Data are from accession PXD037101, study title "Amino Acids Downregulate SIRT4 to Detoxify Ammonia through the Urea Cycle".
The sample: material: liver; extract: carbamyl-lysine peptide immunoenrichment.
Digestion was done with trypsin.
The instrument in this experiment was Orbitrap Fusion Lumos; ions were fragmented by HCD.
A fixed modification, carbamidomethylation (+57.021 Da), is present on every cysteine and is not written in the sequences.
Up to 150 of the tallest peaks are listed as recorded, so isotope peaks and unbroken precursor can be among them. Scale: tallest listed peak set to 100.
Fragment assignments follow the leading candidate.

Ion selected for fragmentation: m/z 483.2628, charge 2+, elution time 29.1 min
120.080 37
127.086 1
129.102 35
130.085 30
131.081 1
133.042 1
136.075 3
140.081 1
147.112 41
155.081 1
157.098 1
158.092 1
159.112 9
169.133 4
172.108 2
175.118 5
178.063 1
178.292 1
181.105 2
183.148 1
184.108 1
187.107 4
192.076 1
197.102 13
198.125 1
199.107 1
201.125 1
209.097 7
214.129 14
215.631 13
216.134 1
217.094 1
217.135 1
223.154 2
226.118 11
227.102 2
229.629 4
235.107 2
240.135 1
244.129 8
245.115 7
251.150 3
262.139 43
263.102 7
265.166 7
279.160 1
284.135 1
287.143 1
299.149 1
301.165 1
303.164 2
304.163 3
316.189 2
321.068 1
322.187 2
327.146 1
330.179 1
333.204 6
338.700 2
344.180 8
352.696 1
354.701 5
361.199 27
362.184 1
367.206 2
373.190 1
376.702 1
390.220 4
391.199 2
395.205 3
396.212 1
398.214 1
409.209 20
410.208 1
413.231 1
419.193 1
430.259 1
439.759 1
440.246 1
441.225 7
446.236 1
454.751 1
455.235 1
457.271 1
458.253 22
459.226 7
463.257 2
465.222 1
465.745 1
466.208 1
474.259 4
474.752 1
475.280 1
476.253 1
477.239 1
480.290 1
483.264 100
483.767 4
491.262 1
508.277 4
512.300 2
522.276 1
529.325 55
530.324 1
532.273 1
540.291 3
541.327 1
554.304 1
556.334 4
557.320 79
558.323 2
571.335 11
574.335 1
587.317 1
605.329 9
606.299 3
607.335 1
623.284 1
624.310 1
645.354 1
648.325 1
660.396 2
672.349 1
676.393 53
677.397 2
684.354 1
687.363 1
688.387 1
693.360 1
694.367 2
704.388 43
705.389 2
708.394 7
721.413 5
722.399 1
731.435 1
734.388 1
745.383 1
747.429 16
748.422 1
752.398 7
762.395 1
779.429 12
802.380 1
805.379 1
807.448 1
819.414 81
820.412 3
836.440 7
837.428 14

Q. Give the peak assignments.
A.
147.112	y1
262.139	y2
409.209	y3
508.277	y4
605.329	y5
303.164	y5++
752.398	y6
376.702	y6++
454.751	y7++
214.129	b2
361.199	b3
458.253	b4
229.629	b4++
557.320	b5
279.160	b5++
704.388	b6
352.696	b6++
819.414	b7
129.102	y1-H2O
130.085	y1-NH3
244.129	y2-H2O
245.115	y2-NH3
391.199	y3-H2O
587.317	y5-H2O
734.388	y6-H2O
446.236	y7-NH3++
197.102	b2-NH3
440.246	b4-H2O
441.225	b4-NH3
540.291	b5-NH3
687.363	b6-NH3
344.180	b6-NH3++
802.380	b7-NH3
333.204	a3
430.259	a4
529.325	a5
676.393	a6
474.259	prec-H2O++
474.752	prec-NH3++
483.264	prec++
235.107	internal FD-CO
263.102	internal FD
459.226	internal PVFD
491.262	internal FPVF
120.080	immonium F
410.208	y3 M+1
483.767	prec++ M+1
530.324	a5 M+1
558.323	b5 M+1
677.397	a6 M+1
705.389	b6 M+1
820.412	b7 M+1

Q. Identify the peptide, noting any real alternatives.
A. GRFPVFDK, 99%

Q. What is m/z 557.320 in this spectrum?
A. The peak at m/z 557.320 is b5: the first 5 residues (GRFPV), charge 1+.

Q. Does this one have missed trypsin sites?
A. 1, after R2.

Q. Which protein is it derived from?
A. Cytochrome P450 2C37 (Cyp2c37, P56654), residues 98 to 105.

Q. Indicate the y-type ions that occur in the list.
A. y1, y2, y3, y4, y5, y6 and y7.